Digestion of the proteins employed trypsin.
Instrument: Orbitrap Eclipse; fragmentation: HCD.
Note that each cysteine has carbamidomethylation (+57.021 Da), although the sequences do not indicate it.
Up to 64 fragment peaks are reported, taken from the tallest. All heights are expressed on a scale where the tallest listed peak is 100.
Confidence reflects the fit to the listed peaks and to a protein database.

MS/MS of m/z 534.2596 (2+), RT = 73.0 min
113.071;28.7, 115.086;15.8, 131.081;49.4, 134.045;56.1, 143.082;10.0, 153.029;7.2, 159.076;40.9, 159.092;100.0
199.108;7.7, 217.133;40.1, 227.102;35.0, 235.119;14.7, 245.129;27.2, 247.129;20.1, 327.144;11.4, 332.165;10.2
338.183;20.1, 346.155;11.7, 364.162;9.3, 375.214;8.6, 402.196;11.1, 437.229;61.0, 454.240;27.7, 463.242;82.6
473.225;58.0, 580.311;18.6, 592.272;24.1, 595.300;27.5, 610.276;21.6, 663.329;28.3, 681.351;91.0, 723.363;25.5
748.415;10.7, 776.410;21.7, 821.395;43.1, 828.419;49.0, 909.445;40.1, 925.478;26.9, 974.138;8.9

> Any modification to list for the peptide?
Nope.

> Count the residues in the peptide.
It has 9 residues.

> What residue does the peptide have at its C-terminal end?
D, that is, aspartate.

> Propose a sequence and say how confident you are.
GTWIHPEID
Assignment confidence: almost certain, 99%

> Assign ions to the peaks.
{"131.081": "a2", "134.045": "y1", "159.076": "b2", "159.092": "immonium W", "199.108": "int PE-CO", "227.102": "int PE", "235.119": "int HP", "247.129": "y2", "327.144": "b3-H2O", "364.162": "int HPE", "402.196": "b7-H2O 2+", "437.229": "int WIH", "473.225": "y4", "592.272": "y5-H2O", "595.300": "b5", "610.276": "y5", "723.363": "y6", "821.395": "b7", "909.445": "y7"}

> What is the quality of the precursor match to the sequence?
Error in ppm: -3.5 (calculated m/z 534.2615).

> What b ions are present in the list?
b2, b5 and b7.

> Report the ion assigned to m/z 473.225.
The signal at m/z 473.225 corresponds to y4, namely the last 4 residues (PEID), charge 1+.

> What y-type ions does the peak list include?
y1, y2, y4, y5, y6 and y7.